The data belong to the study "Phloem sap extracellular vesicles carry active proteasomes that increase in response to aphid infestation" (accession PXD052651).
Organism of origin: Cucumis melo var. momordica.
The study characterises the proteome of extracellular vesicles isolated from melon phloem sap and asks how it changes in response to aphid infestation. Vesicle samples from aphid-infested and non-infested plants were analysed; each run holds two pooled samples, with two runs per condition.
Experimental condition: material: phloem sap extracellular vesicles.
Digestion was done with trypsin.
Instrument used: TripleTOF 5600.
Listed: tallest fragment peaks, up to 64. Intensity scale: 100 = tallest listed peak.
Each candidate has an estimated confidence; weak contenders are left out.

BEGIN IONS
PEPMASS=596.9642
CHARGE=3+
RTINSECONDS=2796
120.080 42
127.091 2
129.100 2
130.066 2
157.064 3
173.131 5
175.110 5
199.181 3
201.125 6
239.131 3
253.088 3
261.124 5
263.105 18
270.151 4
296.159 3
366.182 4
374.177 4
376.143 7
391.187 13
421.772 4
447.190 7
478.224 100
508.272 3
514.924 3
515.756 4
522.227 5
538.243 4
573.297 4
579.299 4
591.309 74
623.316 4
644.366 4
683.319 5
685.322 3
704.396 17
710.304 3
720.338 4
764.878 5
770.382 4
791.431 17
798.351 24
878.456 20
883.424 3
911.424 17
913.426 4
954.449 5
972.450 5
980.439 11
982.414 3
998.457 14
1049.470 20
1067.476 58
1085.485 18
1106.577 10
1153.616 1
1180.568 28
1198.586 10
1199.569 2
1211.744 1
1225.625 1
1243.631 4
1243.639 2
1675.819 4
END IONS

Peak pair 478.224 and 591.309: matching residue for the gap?
Observed difference: 113.085. Matching residue: leucine or isoleucine (L/I). Residue mass: 113.084.

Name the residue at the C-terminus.
Arginine (R)

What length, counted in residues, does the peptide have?
The peptide is 16 residues long.

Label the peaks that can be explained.
y3 (391.187); y4 (478.224); y5 (591.309); y5²⁺ (296.159); y6 (704.396); y7 (791.431); y8 (878.456); y10 (1106.577); y11 (1243.631); y14²⁺ (764.878); y15 (1675.819); b2 (261.124); b3 (376.143); b4 (447.190); b6 (683.319); b7 (798.351); b8 (911.424); b9 (998.457); b10 (1085.485); b11 (1198.586); y5-H2O (573.297); y11-H2O (1225.625); b9-H2O (980.439); b10-H2O (1067.476); b11-H2O (1180.568); int. IS (201.125); imm F (120.080)

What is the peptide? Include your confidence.
(ac)-AFDAVHDISSLLSSER
Match probability: 99%